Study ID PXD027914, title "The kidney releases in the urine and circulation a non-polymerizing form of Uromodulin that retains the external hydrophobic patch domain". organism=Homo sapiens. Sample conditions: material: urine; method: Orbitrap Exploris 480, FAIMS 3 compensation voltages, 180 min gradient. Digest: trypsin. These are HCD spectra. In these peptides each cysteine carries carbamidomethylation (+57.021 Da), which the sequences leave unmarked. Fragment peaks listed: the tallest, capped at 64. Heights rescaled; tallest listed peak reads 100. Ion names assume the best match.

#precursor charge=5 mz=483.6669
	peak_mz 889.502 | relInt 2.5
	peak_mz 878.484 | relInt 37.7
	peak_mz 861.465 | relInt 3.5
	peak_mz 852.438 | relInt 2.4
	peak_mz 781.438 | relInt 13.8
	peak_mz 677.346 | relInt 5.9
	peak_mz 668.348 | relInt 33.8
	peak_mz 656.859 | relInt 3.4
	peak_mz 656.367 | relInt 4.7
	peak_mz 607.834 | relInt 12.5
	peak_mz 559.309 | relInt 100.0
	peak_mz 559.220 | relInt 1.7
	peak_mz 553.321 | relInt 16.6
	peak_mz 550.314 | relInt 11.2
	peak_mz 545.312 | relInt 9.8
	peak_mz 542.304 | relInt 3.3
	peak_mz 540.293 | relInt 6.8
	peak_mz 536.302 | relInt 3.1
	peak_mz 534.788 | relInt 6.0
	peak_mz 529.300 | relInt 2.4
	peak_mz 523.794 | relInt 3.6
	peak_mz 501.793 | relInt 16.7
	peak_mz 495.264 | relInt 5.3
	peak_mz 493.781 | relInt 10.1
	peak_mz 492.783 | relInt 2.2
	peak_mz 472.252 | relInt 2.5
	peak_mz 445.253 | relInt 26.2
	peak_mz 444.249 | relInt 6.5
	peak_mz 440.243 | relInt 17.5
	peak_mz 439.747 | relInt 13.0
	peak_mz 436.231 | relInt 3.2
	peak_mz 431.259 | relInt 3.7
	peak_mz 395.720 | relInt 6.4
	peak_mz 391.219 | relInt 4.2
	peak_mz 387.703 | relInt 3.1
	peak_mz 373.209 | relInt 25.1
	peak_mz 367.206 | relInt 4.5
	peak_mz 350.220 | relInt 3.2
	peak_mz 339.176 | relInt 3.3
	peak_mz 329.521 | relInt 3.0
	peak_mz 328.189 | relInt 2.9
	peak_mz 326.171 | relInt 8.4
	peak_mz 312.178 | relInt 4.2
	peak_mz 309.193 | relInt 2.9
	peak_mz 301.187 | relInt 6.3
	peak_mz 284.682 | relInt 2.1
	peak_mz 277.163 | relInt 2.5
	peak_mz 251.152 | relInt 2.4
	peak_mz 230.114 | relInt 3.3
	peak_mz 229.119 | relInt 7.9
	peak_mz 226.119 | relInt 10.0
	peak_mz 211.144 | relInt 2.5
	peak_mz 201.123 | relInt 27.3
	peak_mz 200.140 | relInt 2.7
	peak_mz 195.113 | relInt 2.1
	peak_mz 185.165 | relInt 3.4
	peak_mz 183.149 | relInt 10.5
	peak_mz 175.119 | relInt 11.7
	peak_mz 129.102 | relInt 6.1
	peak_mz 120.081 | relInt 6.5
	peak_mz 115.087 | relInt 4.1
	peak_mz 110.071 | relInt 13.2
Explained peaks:
  175.119 y1
  312.178 y2
  440.243 y3
  553.321 y4
  277.163 y4++
  668.348 y5
  781.438 y6
  391.219 y6++
  878.484 y7
  439.747 y7++
  229.119 b2
  328.189 b3
  523.794 b10++
  559.309 b11++
  373.209 b11+++
  607.834 b12++
  656.367 b13++
  536.302 y4-NH3
  861.465 y7-NH3
  495.264 y8-NH3++
  550.314 b11-H2O++
  201.123 a2
  183.149 internal PL-CO
  195.113 internal PP
  211.144 internal PL
  226.119 internal PQ
  251.152 internal LH
  326.171 internal PLD
  350.220 internal VLH
  110.071 imm. H
Suggested sequence: N(deam)LVLHSARPGAPPPQPLDLQHR
Probability correct: 98%
Other possibilities: none found
Modifications: deamidation on N1; Molecular formula: C107H172N34O30; Calculated monoisotopic mass: 2413.2979 Da; Mass error: +0.1 ppm; From protein: Basement membrane-specific heparan sulfate proteoglycan core protein (HSPG2, P98160); Position in protein: 4358-4379; Organism: Homo sapiens; Precursor neutral mass: 2413.298 Da; Residues whose order the peaks leave open: N1-L2, L4-G10, P14-Q15